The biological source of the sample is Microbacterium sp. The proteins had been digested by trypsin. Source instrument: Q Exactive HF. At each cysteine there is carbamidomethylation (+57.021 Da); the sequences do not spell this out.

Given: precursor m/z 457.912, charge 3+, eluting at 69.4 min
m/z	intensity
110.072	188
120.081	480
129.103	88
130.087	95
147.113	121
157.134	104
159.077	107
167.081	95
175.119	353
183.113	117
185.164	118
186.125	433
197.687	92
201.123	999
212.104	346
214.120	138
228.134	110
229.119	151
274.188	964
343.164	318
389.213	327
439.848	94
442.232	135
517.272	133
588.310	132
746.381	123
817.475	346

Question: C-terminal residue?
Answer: It is arginine (R).

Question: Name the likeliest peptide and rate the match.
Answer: DLNVIASAAQDVR 0.99

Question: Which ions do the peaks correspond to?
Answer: 159.077 int AS | 175.119 y1 | 186.125 int NV-CO | 201.123 a2 | 214.120 int NV | 228.134 int LN | 229.119 b2 | 274.188 y2 | 343.164 b3 | 389.213 y3 | 442.232 b4 | 517.272 y4 | 588.310 y5 | 746.381 y7

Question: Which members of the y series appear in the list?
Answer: y1, y2, y3, y4, y5 and y7.

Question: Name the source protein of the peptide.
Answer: DUF885 domain-containing protein (MLI01_18650, A0A4Y4B987, Microbacterium maritypicum), residues 100 to 112 (not unique: other genes encoding it, 1).

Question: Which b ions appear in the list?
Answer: b2, b3 and b4.